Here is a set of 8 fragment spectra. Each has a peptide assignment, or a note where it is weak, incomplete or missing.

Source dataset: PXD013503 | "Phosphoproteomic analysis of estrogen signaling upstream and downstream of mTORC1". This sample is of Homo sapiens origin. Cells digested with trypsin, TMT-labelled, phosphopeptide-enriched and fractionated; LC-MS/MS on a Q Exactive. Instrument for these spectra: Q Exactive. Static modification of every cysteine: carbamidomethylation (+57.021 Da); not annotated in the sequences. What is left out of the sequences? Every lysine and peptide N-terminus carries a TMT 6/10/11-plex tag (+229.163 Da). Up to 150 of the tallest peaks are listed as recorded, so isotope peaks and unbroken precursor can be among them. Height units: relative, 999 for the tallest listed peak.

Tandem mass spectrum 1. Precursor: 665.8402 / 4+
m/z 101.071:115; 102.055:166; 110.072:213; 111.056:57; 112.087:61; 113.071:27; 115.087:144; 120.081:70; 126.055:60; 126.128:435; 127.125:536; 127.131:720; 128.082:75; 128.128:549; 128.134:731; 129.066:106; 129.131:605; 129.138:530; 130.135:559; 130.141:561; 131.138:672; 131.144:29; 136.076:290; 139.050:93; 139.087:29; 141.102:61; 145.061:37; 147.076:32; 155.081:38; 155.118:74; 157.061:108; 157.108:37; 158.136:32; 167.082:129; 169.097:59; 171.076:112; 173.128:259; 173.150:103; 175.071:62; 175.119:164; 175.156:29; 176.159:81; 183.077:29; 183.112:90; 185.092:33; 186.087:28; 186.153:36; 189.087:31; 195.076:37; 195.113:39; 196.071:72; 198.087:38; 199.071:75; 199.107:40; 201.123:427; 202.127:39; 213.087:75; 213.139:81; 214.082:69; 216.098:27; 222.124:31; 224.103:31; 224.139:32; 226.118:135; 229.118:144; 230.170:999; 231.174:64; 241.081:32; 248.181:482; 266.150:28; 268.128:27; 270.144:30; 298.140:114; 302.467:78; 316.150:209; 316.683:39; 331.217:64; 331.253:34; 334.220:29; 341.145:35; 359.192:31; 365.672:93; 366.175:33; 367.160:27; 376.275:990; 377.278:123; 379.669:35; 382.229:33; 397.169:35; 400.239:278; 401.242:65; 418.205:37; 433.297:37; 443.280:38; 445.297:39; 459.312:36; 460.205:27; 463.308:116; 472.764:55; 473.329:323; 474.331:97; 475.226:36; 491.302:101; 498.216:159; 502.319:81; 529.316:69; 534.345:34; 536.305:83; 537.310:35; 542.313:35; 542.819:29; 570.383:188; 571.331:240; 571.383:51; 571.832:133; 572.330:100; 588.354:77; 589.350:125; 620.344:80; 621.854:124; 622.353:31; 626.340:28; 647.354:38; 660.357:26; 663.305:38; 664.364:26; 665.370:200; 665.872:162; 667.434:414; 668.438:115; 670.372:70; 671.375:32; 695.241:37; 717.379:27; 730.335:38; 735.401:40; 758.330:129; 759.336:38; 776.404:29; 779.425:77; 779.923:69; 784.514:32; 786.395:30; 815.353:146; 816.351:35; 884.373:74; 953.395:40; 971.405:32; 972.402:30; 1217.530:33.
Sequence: no confident match

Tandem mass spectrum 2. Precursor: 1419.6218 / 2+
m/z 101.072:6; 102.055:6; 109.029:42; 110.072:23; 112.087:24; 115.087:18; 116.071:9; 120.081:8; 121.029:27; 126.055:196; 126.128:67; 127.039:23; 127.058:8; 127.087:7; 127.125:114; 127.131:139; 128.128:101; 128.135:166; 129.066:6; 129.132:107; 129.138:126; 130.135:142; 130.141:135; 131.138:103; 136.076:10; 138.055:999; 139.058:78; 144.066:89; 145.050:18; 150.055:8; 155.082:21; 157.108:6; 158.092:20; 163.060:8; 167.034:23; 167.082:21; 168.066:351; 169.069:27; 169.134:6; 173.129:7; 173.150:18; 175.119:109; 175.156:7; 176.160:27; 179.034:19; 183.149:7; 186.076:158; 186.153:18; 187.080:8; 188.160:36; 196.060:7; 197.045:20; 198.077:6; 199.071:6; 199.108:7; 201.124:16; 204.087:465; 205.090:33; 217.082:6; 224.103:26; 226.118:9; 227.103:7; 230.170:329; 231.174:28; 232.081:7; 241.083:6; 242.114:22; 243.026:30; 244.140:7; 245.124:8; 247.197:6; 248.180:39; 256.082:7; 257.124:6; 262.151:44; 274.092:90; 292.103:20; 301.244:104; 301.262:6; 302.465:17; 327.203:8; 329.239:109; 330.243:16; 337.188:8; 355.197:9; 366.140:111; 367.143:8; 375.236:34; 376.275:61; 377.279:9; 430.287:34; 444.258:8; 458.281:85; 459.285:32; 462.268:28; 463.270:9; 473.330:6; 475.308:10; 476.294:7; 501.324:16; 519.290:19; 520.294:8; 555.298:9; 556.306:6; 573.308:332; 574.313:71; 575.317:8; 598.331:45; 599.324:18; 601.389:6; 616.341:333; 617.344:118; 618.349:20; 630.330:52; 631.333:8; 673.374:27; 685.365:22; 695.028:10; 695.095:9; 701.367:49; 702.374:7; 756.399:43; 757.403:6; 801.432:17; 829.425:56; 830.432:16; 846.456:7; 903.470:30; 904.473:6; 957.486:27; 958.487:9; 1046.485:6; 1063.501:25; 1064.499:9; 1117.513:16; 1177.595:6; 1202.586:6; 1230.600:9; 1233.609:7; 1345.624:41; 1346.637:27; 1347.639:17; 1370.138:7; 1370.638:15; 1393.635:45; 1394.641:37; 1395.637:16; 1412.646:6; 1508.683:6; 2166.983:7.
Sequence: not identified

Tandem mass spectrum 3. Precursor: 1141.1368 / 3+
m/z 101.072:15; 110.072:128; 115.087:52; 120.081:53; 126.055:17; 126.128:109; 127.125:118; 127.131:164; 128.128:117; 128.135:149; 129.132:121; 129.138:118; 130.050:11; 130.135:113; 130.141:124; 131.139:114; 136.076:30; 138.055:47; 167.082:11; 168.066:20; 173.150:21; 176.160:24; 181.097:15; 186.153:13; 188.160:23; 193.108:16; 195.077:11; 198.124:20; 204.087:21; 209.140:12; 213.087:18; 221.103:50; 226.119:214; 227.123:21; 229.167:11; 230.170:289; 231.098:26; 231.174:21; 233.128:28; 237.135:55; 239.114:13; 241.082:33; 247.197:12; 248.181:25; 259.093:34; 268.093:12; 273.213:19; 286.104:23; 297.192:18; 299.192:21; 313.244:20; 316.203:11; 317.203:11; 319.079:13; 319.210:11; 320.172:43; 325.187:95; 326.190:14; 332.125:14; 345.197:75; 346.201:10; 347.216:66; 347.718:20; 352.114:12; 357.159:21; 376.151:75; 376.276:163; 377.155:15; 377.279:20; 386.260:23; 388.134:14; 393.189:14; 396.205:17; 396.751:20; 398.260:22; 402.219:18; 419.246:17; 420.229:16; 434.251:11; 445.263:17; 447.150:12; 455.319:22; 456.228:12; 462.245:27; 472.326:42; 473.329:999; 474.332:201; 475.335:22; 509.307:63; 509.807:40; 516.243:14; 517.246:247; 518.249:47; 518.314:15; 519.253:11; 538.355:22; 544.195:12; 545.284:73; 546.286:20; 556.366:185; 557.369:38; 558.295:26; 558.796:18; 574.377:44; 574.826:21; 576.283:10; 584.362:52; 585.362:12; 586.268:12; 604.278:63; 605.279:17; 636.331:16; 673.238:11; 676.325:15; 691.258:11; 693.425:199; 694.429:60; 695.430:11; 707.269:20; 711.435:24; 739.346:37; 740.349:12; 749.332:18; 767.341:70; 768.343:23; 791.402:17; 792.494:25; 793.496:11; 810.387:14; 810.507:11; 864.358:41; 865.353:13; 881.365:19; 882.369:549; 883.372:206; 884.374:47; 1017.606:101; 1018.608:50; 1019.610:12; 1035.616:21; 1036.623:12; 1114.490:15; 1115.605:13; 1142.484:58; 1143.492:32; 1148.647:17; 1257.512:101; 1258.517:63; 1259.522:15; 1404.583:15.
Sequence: unidentified

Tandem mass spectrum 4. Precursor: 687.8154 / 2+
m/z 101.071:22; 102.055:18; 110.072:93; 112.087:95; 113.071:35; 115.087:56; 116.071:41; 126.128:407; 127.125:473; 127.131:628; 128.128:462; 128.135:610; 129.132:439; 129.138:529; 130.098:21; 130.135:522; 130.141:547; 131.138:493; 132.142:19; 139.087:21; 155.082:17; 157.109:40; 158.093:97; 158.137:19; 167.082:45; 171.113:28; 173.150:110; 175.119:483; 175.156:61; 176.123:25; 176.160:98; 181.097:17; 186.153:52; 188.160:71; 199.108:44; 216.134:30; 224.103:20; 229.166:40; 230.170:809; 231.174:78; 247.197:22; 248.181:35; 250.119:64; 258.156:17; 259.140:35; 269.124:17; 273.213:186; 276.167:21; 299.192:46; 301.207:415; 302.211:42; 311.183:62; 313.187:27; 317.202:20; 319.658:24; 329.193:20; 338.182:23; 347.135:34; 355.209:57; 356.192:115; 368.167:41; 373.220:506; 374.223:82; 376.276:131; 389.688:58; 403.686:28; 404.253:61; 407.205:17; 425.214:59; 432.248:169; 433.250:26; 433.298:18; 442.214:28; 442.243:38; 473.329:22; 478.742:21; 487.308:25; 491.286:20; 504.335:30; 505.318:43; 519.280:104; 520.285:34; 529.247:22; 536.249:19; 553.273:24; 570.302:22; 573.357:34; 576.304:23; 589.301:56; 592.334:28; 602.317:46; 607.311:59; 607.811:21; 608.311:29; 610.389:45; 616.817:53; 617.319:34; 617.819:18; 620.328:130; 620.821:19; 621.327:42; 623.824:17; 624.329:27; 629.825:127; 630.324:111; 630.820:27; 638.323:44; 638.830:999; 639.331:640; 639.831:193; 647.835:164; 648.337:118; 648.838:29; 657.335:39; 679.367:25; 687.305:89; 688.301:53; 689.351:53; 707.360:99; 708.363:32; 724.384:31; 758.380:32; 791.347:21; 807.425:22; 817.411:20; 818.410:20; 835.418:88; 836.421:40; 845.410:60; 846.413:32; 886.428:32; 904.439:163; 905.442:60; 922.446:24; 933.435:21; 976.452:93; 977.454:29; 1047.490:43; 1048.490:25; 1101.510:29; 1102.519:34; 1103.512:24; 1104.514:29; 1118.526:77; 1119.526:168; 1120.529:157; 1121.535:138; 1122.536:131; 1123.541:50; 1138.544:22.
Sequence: AMSTSQS(+79.97)PTR (0.99)
Error: -3.7 ppm
Backbone bonds with an ion: 9 of 9
Protein match: Zinc finger protein with KRAB and SCAN domains 8 (ZKSCAN8, Q15776)
Species: Homo sapiens
Residues whose order the peaks leave open: none
Annotated peaks:
175.119  y1
276.167  y2
373.220  y3
301.207  b1
432.248  b2
519.280  b3
620.328  b4
707.360  b5
835.418  b6
157.109  y1-H2O
158.093  y1-NH3
258.156  y2-H2O
259.140  y2-NH3
355.209  y3-H2O
356.192  y3-NH3
442.243  y4-H3PO4
570.302  y5-H3PO4
657.335  y6-H3PO4
758.380  y7-H3PO4
845.410  y8-H3PO4
976.452  y9-H3PO4
602.317  b4-H2O
817.411  b6-H2O
904.439  b7-H3PO4
273.213  a1
404.253  a2
491.286  a3
592.334  a4
679.367  a5
807.425  a6
638.830  precursor-H3PO4++
171.113  PT-CO internal
181.097  PT-H2O internal
199.108  PT internal
101.071  imm. Q
112.087  imm. R-NH3
230.170  tag ion
126.128  reporter ion
127.125  reporter ion
127.131  reporter ion
128.128  reporter ion
128.135  reporter ion
129.132  reporter ion
129.138  reporter ion
130.135  reporter ion
130.141  reporter ion
131.138  reporter ion
132.142  reporter ion iso1
176.123  y1 iso1
231.174  tag ion iso1
302.211  b1 iso1
374.223  y3 iso1
433.250  b2 iso1
520.285  b3 iso1
621.327  b4 iso1
639.331  precursor-H3PO4++ iso1
639.831  precursor-H3PO4++ iso2
708.363  b5 iso1
818.410  b6-H2O iso1
836.421  b6 iso1
846.413  y8-H3PO4 iso1
905.442  b7-H3PO4 iso1
977.454  y9-H3PO4 iso1

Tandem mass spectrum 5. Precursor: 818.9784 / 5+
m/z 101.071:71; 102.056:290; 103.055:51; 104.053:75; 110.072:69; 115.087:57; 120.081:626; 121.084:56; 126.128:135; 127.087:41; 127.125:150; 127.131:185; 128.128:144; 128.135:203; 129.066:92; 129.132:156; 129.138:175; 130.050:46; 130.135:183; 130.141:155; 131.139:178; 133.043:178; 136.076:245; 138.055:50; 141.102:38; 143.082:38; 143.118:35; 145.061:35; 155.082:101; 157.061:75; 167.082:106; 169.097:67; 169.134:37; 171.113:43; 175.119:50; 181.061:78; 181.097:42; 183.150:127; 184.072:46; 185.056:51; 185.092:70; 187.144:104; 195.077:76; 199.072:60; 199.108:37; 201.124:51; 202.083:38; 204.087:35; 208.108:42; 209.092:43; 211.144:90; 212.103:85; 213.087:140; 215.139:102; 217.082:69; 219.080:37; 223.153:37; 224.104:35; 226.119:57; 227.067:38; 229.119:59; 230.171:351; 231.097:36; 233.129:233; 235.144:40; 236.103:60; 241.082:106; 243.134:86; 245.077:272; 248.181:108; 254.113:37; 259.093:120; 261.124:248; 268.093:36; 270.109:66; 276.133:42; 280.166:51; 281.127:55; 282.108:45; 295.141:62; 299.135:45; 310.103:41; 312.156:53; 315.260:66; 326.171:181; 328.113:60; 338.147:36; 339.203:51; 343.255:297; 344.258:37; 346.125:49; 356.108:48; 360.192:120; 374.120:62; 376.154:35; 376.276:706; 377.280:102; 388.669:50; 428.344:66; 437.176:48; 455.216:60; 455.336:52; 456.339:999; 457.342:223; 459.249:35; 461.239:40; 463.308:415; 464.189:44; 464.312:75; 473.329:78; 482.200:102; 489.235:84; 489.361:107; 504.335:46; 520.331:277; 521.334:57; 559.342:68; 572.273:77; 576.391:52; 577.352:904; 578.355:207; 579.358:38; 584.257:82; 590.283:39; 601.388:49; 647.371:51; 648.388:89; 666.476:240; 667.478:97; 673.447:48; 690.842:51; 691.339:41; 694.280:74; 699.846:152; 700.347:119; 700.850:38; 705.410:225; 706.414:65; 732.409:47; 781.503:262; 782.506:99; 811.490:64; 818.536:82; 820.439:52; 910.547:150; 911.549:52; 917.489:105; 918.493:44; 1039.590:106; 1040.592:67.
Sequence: unassigned

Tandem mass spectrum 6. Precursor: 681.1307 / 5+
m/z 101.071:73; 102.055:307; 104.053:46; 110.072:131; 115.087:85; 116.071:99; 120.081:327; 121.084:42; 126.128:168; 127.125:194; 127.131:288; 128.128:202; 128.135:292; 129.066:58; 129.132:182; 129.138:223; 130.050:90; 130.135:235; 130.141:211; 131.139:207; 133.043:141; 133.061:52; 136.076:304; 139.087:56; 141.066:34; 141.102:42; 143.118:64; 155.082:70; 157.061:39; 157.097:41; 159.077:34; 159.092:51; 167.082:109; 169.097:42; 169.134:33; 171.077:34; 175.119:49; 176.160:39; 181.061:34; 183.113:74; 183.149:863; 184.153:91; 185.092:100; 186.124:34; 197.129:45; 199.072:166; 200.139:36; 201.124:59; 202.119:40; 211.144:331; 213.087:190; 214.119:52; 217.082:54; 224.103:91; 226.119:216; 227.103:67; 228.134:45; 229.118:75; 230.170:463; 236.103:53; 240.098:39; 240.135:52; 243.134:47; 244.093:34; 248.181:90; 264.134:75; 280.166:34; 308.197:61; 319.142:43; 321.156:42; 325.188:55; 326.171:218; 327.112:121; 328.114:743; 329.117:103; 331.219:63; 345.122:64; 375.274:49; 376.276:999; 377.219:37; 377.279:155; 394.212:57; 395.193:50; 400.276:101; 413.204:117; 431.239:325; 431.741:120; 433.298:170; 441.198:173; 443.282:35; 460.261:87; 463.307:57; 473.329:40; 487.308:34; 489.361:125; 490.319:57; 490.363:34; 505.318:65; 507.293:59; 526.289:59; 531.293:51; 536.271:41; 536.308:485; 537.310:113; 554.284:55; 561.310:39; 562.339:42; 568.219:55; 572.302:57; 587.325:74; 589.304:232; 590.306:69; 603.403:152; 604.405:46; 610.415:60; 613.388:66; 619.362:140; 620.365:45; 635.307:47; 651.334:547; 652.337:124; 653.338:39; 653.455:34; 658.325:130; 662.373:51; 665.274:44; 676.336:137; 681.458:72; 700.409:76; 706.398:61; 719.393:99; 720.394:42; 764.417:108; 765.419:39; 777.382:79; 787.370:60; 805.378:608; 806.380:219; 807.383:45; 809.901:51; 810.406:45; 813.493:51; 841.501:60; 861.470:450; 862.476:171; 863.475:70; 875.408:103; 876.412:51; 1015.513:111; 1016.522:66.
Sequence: no peptide assigned

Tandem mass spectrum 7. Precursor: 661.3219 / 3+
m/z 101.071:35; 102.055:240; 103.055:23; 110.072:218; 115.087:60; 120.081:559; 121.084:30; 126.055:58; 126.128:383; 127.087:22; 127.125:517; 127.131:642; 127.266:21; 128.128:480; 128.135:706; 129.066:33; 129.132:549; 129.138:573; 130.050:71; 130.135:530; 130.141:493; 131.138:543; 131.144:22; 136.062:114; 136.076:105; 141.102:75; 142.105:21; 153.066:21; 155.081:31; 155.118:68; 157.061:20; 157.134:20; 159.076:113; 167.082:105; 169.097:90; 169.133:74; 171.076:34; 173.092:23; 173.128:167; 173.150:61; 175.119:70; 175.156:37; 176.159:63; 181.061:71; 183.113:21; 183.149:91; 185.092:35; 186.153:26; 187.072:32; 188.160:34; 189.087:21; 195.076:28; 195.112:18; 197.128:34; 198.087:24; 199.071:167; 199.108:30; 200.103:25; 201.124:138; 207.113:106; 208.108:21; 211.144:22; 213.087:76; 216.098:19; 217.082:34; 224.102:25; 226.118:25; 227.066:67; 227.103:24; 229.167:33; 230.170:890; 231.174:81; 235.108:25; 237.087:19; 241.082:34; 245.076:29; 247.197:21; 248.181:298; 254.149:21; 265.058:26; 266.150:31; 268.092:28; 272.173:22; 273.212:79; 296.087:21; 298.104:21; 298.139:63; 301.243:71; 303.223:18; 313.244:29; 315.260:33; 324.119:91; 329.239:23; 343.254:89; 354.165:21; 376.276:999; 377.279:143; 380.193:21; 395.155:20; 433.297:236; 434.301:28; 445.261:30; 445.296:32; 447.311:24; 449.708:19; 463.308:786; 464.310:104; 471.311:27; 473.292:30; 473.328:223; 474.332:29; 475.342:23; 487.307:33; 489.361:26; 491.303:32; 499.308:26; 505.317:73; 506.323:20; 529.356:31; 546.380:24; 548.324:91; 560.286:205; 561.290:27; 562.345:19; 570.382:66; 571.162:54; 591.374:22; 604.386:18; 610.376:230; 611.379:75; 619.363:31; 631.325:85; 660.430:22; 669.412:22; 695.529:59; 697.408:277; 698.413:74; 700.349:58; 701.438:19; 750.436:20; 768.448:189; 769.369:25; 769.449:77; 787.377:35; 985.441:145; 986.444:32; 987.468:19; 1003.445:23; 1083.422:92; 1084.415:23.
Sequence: TNDAS(+79.97)SESIASFSK (0.70) / TNDASS(+79.97)ESIASFSK (0.20) / TNDASSES(+79.97)IASFSK (0.10)
Localization is not certain.
Protein match: STE20-related kinase adapter protein alpha (STRADA, Q7RTN6)
Species: Homo sapiens
Annotated peaks (first sequence):
376.276  y1
463.308  y2
610.376  y3
697.408  y4
768.448  y5
445.261  b2
560.286  b3
631.325  b4
445.296  y2-H2O
750.436  y5-H2O
700.349  b5-H3PO4
787.377  b6-H3PO4
1003.445  b8-H3PO4
1083.422  b8-H2O
303.223  a1
102.055  imm. E
120.081  imm. F
230.170  tag ion
126.128  reporter ion
127.125  reporter ion
127.131  reporter ion
128.128  reporter ion
128.135  reporter ion
129.132  reporter ion
129.138  reporter ion
130.135  reporter ion
130.141  reporter ion
131.138  reporter ion
131.144  reporter ion
121.084  imm. F iso1
231.174  tag ion iso1
377.279  y1 iso1
464.310  y2 iso1
561.290  b3 iso1
611.379  y3 iso1
698.413  y4 iso1
769.449  y5 iso1
1084.415  b8-H2O iso1

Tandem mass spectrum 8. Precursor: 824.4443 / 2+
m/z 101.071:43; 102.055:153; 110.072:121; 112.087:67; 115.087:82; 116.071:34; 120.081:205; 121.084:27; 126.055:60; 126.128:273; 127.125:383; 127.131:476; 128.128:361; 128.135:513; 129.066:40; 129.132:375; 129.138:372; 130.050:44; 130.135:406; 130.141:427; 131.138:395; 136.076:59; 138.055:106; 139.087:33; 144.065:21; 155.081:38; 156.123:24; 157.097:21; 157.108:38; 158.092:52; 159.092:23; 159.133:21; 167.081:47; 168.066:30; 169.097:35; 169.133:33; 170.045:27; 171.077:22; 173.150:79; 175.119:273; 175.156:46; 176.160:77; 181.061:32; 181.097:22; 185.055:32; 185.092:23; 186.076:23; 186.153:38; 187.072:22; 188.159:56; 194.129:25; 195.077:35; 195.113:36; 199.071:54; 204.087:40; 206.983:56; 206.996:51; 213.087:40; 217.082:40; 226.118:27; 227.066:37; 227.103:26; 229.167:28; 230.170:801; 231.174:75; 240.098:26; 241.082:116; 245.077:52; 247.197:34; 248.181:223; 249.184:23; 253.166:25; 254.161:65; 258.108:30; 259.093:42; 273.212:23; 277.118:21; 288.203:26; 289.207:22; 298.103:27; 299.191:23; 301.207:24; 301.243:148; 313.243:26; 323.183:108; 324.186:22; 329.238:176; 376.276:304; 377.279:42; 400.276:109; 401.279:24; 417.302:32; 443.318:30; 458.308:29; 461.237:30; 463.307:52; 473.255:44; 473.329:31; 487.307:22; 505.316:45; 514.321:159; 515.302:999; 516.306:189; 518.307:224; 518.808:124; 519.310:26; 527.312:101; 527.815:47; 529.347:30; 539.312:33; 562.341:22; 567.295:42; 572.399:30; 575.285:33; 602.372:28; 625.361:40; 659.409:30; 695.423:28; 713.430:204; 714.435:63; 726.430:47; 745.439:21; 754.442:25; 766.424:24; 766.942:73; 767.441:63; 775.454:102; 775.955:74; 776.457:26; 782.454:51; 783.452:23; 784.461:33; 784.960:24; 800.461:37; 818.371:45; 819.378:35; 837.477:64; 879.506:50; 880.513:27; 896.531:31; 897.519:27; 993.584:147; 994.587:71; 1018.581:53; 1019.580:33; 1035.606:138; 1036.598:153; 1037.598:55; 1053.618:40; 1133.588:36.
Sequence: VADPRS(+79.97)PSAGILR (0.98)
Error: +2.0 ppm
Backbone bonds with an ion: 8 of 12
Protein match: Cell division cycle-associated protein 3 (CDCA3, Q99618)
Species: Homo sapiens
Residues whose order the peaks leave open: P4-S6, P7-S8, G10-I11
Annotated peaks:
175.119  y1
288.203  y2
458.308  y4
529.347  y5
713.430  y7
1133.588  y10
567.295  y10++
329.238  b1
400.276  b2
515.302  b3
157.108  y1-H2O
158.092  y1-NH3
695.423  y7-H2O
782.454  y8-H3PO4
1035.606  y10-H3PO4
518.307  y10-H3PO4++
837.477  b6-H3PO4
301.243  a1
487.307  a3
775.454  precursor-H3PO4++
539.312  PSAGIL internal
112.087  imm. R-NH3
230.170  tag ion
126.128  reporter ion
127.125  reporter ion
127.131  reporter ion
128.128  reporter ion
128.135  reporter ion
129.132  reporter ion
129.138  reporter ion
130.135  reporter ion
130.141  reporter ion
131.138  reporter ion
231.174  tag ion iso1
401.279  b2 iso1
516.306  b3 iso1
518.808  y10-H3PO4++ iso1
519.310  y10-H3PO4++ iso2
714.435  y7 iso1
775.955  precursor-H3PO4++ iso1
776.457  precursor-H3PO4++ iso2
783.452  y8-H3PO4 iso1
1036.598  y10-H3PO4 iso1
1037.598  y10-H3PO4 iso2